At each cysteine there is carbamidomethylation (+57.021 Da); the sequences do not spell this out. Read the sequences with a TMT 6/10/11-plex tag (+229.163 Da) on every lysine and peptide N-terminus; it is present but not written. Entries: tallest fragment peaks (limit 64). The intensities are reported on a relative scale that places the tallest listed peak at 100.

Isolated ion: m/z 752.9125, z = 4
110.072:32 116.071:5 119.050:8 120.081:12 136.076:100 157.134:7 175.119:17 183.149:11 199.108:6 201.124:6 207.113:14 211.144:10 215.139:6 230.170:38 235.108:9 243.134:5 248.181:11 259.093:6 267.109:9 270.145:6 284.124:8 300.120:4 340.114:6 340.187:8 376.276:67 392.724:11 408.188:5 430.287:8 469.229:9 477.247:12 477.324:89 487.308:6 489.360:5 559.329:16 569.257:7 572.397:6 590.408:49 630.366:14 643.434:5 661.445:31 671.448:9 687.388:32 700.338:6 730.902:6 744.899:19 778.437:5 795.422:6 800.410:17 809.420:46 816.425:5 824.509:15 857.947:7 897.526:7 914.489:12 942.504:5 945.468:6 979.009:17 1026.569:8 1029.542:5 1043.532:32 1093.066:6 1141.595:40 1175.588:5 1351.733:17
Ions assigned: 376.276 y1, 477.324 y2, 590.408 y3, 661.445 y4, 824.509 y5, 430.287 b2, 559.329 b3, 630.366 b4, 687.388 b5, 897.526 b7, 1026.569 b8, 1141.595 b9, 1351.733 b11, 744.899 b12++, 809.420 b13++, 857.947 b14++, 914.489 b15++, 979.009 b16++, 1043.532 b17++, 1093.066 b18++, 572.397 y3-H2O, 643.434 y4-H2O, 800.410 b13-H2O++, 183.149 int(PL-CO), 207.113 int(YA-CO), 211.144 int(PL), 215.139 int(LT), 235.108 int(YA), 243.134 int(IE), 259.093 int(EE), 267.109 int(HE), 340.187 int(PLE), 469.229 int(EPLE), 477.247 int(PLHE), 110.072 Imm-H, 136.076 Imm-Y, 230.170 cleaved tag
Best candidate: SIEAGPLEDPLHEPLEEVYALTK (confident, 99%)
Formula: C131[13C]8H220N28[15N]2O43 | Precursor error: +1.6 ppm | Intensity explained: 82% | Bonds covered: 19 of 22 | Source protein: Argininosuccinate synthase (argG, Q31SC8) | Protein positions: 186-208 | Measured neutral mass: 3007.621 Da

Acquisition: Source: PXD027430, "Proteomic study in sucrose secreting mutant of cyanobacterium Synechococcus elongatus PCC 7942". Derived from Synechococcus elongatus PCC 7942 = FACHB-805. Sample details: strain: PCC 7942. Protein digestion was performed with trypsin. These spectra were measured on Q Exactive HF.